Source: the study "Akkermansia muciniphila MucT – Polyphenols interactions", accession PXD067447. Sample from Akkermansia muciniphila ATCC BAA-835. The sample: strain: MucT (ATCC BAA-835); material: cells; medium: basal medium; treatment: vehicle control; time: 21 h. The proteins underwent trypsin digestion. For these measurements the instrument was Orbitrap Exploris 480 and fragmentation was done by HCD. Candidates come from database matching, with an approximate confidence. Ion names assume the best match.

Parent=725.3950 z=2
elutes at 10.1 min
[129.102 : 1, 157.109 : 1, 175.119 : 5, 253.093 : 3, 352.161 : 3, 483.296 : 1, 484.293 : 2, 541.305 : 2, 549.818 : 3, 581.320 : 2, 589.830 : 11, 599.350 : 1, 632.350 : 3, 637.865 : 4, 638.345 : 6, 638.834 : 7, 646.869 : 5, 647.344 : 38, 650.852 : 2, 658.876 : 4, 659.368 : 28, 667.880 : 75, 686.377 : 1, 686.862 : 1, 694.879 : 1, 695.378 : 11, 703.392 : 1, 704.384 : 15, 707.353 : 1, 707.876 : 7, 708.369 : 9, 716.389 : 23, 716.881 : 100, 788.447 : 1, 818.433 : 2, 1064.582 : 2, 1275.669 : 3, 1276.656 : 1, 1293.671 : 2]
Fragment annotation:
p-NH3++ 716.881
y11++ 667.880
y11-NH3++ 659.368
p-H2O++ 716.389
y1 175.119
y9++ 549.818
y5 632.350
b2 253.093
b3 352.161
b11 1275.669
y9-NH3++ 541.305
b10++ 581.320
b7 818.433
y1-H2O 157.109
y10++ 599.350
y6 788.447
Best match: DHVPGRRPVFNR
Chance of being right: 0.99
Runners-up: none
Mods: none
Molecular formula: C63H100N24O16
Calculated mass: 1448.7749 Da
Intensity explained: 66%
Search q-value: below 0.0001
Species: Akkermansia muciniphila